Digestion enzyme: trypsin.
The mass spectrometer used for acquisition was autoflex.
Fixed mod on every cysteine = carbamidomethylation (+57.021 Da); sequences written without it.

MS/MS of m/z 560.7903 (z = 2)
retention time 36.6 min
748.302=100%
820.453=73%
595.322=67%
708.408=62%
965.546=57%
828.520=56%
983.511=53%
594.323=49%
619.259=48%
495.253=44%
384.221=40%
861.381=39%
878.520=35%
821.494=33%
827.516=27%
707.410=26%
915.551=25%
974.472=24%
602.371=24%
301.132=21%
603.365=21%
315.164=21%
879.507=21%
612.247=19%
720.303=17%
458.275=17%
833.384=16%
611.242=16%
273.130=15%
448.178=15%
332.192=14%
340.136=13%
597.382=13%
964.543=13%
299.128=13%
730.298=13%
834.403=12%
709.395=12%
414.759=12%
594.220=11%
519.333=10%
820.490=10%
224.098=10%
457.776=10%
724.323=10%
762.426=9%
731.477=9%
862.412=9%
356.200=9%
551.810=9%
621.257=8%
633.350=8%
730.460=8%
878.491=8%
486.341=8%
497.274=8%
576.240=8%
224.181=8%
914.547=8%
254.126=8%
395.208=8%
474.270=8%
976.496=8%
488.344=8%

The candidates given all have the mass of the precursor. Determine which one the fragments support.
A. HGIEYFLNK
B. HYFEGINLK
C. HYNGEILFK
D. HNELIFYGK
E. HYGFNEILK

It's E: HYGFNEILK. Matched fragment ions of the b and y series: 2 for A, 5 for B, 4 for C, 2 for D and 7 for E.

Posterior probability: 0.99
Ions assigned: 273.130 [a2], 301.132 [b2], 340.136 [b3-H2O], 448.178 [int. GFNE], 619.259 [b5], 720.303 [a6], 730.298 [b6-H2O], 748.302 [b6], 820.453 [y7], 833.384 [a7], 861.381 [b7], 974.472 [b8], 983.511 [y8]
Looks chimeric with: GPSGLLVYQGK [z=2] - 332.192 [y3], 495.253 [y4], 594.323 [y5], 707.410 [y6], 820.490 [y7], 964.543 [y9]